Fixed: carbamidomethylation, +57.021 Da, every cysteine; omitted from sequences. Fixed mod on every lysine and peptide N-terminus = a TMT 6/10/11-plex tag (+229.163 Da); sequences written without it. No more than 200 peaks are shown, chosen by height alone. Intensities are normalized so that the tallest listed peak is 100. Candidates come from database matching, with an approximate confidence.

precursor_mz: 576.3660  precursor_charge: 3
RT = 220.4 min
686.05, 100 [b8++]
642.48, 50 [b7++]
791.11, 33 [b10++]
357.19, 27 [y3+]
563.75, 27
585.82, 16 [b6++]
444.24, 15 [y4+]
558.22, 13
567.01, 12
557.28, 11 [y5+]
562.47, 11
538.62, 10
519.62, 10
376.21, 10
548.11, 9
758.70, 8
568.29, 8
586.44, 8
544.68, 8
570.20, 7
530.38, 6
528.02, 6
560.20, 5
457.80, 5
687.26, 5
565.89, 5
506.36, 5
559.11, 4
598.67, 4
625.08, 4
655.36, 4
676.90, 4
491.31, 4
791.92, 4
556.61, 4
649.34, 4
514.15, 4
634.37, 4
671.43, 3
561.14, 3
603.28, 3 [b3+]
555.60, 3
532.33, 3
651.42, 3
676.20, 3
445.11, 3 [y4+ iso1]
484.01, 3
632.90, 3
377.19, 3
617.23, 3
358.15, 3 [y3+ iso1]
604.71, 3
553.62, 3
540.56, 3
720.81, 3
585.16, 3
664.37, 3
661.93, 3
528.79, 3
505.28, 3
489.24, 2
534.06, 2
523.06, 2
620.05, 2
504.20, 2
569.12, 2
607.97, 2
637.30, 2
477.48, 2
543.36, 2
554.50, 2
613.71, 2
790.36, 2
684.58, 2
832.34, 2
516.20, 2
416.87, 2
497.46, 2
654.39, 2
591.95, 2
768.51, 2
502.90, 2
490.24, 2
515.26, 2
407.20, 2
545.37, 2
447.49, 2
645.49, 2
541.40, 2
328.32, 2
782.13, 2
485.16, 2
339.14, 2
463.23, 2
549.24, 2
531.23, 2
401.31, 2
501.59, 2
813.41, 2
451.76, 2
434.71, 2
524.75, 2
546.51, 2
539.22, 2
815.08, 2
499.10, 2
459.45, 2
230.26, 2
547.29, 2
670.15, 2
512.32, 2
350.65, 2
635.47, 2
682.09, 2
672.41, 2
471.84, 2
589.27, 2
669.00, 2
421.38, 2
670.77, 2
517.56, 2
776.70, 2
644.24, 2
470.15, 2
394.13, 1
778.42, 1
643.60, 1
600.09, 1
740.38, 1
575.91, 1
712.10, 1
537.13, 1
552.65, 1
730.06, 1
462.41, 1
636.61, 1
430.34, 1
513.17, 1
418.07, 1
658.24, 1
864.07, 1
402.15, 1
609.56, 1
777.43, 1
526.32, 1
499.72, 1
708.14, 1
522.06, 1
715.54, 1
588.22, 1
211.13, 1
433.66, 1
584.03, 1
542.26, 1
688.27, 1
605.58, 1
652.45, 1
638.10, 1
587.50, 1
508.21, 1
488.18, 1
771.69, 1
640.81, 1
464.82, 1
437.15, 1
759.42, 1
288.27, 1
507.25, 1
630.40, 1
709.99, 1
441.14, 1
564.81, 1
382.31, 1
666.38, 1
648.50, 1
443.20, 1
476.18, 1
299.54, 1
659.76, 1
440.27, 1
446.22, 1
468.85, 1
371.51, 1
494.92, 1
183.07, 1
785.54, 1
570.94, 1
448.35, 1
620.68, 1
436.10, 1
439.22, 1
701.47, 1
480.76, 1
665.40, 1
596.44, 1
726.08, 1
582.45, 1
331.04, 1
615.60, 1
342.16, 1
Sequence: IM[+15.9949]IPLKISPLQ
Conf.: 99%
Elemental formula: C75[13C]8H145N15[15N]2O19S
Share of listed intensity explained: 35%
Protein's organism: Rattus norvegicus
Neutral mass: 1726.076 Da

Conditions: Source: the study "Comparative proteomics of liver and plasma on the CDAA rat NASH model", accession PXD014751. This one is from Rattus norvegicus. Experimental condition: strain: Han Wistar (RjHan:WI); time: 12 weeks on diet; diet: CDAA and CSAA animals mixed in one TMT plex. The protease used was trypsin. The measurements used Orbitrap Fusion Lumos as the mass spectrometer and CID for fragmentation. Fragments were measured at unit resolution, so match them within 0.5 m/z.